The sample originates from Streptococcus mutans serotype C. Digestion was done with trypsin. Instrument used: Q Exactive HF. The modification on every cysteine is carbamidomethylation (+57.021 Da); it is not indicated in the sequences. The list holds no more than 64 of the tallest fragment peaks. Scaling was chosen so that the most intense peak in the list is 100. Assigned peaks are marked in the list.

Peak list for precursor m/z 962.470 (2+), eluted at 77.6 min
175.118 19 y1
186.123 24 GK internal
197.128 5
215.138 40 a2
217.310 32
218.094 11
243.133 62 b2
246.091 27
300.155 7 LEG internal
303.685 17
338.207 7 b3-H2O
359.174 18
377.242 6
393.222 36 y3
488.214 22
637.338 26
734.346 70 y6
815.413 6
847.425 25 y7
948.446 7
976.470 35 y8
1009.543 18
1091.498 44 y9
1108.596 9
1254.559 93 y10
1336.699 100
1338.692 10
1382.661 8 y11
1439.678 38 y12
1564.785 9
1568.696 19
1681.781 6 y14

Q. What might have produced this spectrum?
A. EILEGKYDELPEDAFR
Chance of being right: 99%
Other possibilities: none
Probable second peptide in the scan: NMIEVPMVGTTIPHEVR (2+), giving 246.091 b2; 359.174 b3; 488.214 b4; 637.338 y5; 1009.543 y9; 1336.699 y12